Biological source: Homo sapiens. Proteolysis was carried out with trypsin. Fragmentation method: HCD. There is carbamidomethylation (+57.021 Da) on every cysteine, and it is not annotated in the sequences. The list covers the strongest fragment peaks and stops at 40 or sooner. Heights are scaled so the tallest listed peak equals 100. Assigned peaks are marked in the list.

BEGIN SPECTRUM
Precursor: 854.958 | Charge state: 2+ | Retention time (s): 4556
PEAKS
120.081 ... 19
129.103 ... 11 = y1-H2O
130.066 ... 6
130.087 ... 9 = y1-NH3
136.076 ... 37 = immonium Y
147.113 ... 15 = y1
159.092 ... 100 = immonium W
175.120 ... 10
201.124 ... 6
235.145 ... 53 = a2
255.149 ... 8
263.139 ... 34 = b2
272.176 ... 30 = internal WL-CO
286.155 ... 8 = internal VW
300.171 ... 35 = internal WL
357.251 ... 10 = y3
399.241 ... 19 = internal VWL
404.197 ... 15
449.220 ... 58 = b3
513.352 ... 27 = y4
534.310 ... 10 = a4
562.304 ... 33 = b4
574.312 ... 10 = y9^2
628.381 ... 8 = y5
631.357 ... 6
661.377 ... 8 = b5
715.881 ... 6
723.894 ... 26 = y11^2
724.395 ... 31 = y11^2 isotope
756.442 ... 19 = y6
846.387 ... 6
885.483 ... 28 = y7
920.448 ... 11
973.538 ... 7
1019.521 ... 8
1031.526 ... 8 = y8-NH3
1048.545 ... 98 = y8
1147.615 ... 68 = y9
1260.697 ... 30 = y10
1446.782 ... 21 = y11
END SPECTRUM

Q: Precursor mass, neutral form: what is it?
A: The m/z less the proton mass (1.00728), all multiplied by 2, is 1707.901 Da.

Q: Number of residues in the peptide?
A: 13 residues in total.

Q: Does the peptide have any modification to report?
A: None to report.

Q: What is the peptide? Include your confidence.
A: YVWLVYEQDRPLK (firm)

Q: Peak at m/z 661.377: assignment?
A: Assignment for m/z 661.377: b5, i.e. the first 5 residues (YVWLV), charge 1+.

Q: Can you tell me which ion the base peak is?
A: m/z 159.092: immonium W, the immonium ion of tryptophan.